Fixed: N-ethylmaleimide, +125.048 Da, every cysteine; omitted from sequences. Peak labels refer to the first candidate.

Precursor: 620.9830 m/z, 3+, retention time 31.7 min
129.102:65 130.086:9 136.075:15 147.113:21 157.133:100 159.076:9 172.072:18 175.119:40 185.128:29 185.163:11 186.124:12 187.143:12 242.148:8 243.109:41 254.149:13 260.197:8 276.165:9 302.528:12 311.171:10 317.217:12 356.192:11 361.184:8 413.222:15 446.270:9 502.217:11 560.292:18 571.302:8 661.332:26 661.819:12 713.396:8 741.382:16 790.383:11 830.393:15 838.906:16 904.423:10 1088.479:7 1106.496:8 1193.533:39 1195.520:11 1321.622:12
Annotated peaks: 175.12 = y1 +R, 276.17 = y2 +T, 413.22 = y3 +H, 560.29 = y4 +F, 661.33 = y5 +T, 790.38 = y6 +E, 904.42 = y7 +N, 1106.50 = y8 +W[+15.9949], 1193.53 = y9 +S, 1321.62 = y10 +K, 838.91 = y14^2, 185.13 = b2 +AI, 242.15 = b3 +G, 356.19 = b4 +N, 1088.48 = y8-H2O, 830.39 = y14-NH3^2, 157.13 = a2, 172.07 = internal GN, 243.11 = internal GNA
Candidate: AIGNALKSW[+15.9949]NETFHTR, probability 90%
Formula: C82H125N25O25
Calculated monoisotopic mass: 1859.9278 Da
Bonds covered: 13 of 15
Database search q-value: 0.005
Observed mass: 1859.927 Da
Residues the ladder does not order: A1-I2, A5-L6

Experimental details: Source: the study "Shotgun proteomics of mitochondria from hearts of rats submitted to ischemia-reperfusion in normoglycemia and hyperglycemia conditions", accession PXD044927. Source organism: Rattus norvegicus. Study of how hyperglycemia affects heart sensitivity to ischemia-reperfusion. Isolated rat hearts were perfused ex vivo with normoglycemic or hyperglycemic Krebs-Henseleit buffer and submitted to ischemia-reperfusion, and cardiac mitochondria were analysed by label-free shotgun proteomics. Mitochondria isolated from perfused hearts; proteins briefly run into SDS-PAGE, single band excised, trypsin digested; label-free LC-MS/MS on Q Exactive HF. Experimental condition: material: cardiac mitochondria; treatment: ex vivo ischemia-reperfusion; medium: hyperglycemic Krebs-Henseleit buffer. Digest: trypsin. Source instrument: Q Exactive HF.